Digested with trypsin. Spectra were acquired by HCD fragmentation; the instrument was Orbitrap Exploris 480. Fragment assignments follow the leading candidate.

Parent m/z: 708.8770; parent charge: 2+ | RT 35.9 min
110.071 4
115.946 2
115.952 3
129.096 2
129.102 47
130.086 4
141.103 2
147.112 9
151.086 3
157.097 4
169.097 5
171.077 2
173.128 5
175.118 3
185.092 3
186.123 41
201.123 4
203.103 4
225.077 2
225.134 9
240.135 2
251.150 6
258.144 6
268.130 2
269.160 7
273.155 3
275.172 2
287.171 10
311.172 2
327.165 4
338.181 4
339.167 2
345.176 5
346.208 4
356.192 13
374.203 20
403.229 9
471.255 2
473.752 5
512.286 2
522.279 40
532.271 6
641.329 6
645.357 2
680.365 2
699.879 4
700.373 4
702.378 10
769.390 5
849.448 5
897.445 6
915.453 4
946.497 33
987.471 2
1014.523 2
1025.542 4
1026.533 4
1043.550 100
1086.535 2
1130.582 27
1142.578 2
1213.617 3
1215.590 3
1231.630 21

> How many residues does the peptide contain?
It has 14 residues.

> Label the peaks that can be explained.
y1 = 147.112, y2 = 275.172, y3 = 346.208, y4 = 403.229, y5 = 532.271, y6 = 645.357, y7 = 702.378, y8 = 849.448, y9 = 946.497, y9^2+ = 473.752, y10 = 1043.550, y10^2+ = 522.279, y11 = 1130.582, y12 = 1231.630, y13^2+ = 680.365, b2 = 186.123, b3 = 287.171, b4 = 374.203, b5 = 471.255, b10 = 1014.523, b12 = 1142.578, y1-H2O = 129.102, y1-NH3 = 130.086, y2-NH3 = 258.144, y10-H2O = 1025.542, y10-NH3 = 1026.533, y12-H2O = 1213.617, b2-NH3 = 169.097, b3-H2O = 269.160, b4-H2O = 356.192, int SP-CO = 157.097, int SP = 185.092, int PPFGL = 512.286, int PPFGLE = 641.329

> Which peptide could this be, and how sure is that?
GKTSPPFGLEGAQK (prob. 99%)